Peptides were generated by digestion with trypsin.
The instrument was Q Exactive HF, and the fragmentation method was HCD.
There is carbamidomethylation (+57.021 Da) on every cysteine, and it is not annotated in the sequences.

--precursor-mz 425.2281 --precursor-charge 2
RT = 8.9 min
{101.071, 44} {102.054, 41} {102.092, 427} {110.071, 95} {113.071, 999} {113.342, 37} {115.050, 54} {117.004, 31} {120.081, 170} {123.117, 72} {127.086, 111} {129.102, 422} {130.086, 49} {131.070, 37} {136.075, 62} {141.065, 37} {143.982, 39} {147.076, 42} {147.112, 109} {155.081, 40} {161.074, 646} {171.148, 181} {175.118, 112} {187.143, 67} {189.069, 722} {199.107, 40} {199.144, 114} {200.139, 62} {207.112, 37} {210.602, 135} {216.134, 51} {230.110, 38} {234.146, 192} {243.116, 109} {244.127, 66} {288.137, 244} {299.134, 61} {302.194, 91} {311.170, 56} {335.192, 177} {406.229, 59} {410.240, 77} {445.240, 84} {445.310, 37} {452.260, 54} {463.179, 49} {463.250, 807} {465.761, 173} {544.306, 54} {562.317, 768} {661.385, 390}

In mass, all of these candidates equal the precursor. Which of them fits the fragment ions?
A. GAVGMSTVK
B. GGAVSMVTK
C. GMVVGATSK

The answer is C. Tally of matched b and y ions: 1 for A, 2 for B and 9 for C.

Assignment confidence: very high
Explained peaks:
129.102 y1-H2O
130.086 y1-NH3
147.112 y1
161.074 a2
171.148 int(VV-CO)
189.069 b2
199.144 int(VV)
216.134 y2-H2O
234.146 y2
288.137 b3
335.192 y3
406.229 y4
445.240 y5-H2O
463.250 y5
544.306 y6-H2O
562.317 y6
661.385 y7